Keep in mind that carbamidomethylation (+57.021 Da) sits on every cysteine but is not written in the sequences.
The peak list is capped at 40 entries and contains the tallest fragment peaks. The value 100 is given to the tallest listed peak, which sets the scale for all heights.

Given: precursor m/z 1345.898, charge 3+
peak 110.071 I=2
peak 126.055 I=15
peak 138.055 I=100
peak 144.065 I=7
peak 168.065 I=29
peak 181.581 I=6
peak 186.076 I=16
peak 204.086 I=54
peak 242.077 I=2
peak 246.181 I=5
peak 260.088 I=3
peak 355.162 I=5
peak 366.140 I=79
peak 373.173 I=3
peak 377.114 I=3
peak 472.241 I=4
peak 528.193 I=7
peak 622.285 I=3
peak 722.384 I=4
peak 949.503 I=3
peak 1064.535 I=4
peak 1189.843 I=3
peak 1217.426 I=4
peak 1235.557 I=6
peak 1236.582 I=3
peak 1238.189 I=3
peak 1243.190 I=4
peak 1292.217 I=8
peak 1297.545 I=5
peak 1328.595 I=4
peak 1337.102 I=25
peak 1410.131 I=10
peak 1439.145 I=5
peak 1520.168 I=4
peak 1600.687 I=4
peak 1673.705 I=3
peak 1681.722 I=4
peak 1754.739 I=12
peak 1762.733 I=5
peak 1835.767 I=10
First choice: DGSIVIHNLDYSDN[+1565.5601]GTFTCDVK
Confidence: highly likely, 90%
Next best: none close
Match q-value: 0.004; Protein match: Myelin protein P0 (MPZ, P25189); Location: 109-130
Fragment matches: y2 246.181, y5 622.285, b3 260.088, b4 373.173, b5 472.241, b7 722.384, b9 949.503, b10 1064.535, b3-H2O 242.077, b4-H2O 355.162, oxonium HexNAc fragment 138.055, oxonium HexNAc fragment 144.065, oxonium HexNAc-2H2O 168.065, oxonium HexNAc-H2O 186.076, oxonium HexNAc 204.086, oxonium HexHexNAc 366.140, oxonium Hex2HexNAc 528.193, Y0^2 1235.557, Y1^2 1337.102, Y1+Fuc^2 1410.131, Y4^2 1600.687, Y5^2 1681.722, int TCD 377.114, immonium H 110.071

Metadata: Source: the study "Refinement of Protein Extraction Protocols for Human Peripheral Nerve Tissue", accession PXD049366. Derived from Homo sapiens. The sample: material: sural nerve tissue, fresh frozen; extract: RIPA buffer, Bullet Blender. Cleaved with trypsin. The measurements used Orbitrap Eclipse as the mass spectrometer and HCD for fragmentation.